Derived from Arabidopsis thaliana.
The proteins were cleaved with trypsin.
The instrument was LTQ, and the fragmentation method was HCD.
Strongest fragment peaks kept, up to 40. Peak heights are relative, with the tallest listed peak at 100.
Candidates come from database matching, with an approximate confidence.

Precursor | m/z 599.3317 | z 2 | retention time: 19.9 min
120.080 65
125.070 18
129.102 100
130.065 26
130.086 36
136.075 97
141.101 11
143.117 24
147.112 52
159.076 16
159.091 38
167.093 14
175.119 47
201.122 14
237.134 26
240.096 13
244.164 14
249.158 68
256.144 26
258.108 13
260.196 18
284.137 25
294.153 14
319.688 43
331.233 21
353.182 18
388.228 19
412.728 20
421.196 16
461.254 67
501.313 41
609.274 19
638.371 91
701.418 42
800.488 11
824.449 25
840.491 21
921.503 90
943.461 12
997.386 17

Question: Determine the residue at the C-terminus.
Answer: R, that is, arginine.

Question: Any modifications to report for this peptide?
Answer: No, none.

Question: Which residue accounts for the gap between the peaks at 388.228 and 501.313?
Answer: The gap amounts to 113.085; the matching residue is leucine or isoleucine (L/I) at residue mass 113.084.

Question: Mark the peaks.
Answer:
- 175.119: y1
- 388.228: y3
- 501.313: y4
- 638.371: y5
- 319.688: y5^2
- 824.449: y6
- 412.728: y6^2
- 921.503: y7
- 461.254: y7^2
- 249.158: a2
- 256.144: internal PW-CO
- 284.137: internal PW
- 421.196: internal PWH
- 136.075: immonium Y
- 159.091: immonium W

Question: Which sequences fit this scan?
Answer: YIPWHIVNR [0.99]

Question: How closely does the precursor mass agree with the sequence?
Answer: The computed m/z is 599.3300; the error is therefore +2.8 ppm.

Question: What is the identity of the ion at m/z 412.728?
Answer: Peak m/z 412.728 -> y6^2: the last 6 residues (WHIVNR), charge 2+.

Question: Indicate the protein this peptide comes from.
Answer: DNA repair RAD52-like protein 1, mitochondrial (RAD52-1, Q9FVV7), residues 82 to 90 (shared; other genes: 1).

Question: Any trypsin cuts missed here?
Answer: There are none.